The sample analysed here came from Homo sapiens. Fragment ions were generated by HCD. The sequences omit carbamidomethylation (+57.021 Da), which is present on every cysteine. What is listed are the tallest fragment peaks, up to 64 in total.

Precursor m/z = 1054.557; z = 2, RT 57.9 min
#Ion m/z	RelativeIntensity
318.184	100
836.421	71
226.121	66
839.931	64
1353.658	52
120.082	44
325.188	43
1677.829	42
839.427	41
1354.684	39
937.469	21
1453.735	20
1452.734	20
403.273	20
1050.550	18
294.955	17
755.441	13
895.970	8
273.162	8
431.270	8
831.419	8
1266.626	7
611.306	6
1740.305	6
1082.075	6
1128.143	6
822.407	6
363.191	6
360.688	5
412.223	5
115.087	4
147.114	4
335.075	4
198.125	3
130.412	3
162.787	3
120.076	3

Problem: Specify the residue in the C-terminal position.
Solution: K, that is, lysine.

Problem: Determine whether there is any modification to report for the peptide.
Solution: No.

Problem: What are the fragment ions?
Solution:
147.114	y1
363.191	y3
611.306	y5
836.421	y7
937.469	y8
1050.550	y9
1266.626	y11
1353.658	y12
1452.734	y13
1677.829	y15
839.427	y15^2
895.970	y16^2
318.184	b3
431.270	b4
755.441	b7
403.273	a4
198.125	int(PQ-CO)
226.121	int(PQ)
325.188	int(PQV)
412.223	int(PQVS)
120.082	immonium F
839.931	y15^2 iso1
1453.735	y13 iso1

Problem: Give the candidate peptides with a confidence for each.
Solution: LGFLPQVSTDLTPQTFSEK - firm

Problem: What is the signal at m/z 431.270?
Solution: m/z: 431.270 | Ion: b4 | Description: the first 4 residues (LGFL), charge 1+

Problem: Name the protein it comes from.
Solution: DnaJ homolog subfamily C member 10 (DNAJC10, Q8IXB1), residues 665 to 683.